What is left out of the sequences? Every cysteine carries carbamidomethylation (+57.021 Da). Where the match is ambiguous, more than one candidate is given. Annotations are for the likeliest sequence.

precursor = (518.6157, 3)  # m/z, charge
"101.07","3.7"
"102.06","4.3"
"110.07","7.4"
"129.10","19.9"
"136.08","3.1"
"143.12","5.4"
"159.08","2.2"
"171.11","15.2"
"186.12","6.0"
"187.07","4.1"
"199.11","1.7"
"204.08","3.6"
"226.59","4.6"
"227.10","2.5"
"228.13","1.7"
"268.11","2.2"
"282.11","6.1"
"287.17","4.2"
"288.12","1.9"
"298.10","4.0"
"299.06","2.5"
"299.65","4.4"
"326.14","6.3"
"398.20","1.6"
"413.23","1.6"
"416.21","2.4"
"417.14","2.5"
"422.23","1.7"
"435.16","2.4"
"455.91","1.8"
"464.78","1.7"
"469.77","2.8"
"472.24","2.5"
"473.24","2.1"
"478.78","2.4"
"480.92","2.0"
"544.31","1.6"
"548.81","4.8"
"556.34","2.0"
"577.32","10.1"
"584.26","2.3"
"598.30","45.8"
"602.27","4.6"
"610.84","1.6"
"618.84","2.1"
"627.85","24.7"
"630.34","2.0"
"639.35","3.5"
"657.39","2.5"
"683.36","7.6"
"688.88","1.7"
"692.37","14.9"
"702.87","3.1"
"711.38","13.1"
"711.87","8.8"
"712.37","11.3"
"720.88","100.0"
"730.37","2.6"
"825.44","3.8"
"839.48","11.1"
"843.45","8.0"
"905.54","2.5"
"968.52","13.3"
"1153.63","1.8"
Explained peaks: y4 = 598.30, y4 2+ = 299.65, y5 = 711.38, y6 = 839.48, y7 = 968.52, y8 2+ = 548.81, y9 = 1153.63, y9 2+ = 577.32, y10 2+ = 627.85, y11 2+ = 692.37, y12 2+ = 720.88, y12 3+ = 480.92, b2 = 171.11, b8 = 843.45, b8 2+ = 422.23, b9 2+ = 478.78, y10-H2O 2+ = 618.84, y11-H2O 2+ = 683.36, y12-H2O 2+ = 711.87, b8-H2O = 825.44, b8-H2O 2+ = 413.23, b9-H2O 2+ = 469.77, a2 = 143.12, int. TG = 159.08, int. GK = 186.12, int. GE = 187.07, int. TGK = 287.17, int. GET = 288.12, int. ETGK = 416.21, E immonium = 102.06, Y immonium = 136.08, y12-H2O 2+ M+1 = 712.37
Putative peptide: LGETGKEKLPRYY (confidence 99%)
Elemental formula: C71H112N18O21; Theoretical neutral mass: 1552.8249 Da; Precursor error: +0.2 ppm; Backbone bonds with an ion: 9 of 12; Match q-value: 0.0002; Source protein: Small ribosomal subunit protein uS17 (RPS11, P62280); Neutral mass: 1552.825 Da; Order taken from the database: P10-Y13

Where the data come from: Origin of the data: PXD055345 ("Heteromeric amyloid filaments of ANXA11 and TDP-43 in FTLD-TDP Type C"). Sample: Homo sapiens. Experimental condition: material: prefrontal cortex, sarkosyl-insoluble filament extract; clinical group: FTLD-TDP type C; extract: sarkosyl-insoluble, chymotrypsin digest; fraction: 4. Protein cleavage by chymotrypsin. These are HCD spectra acquired on Q Exactive Plus.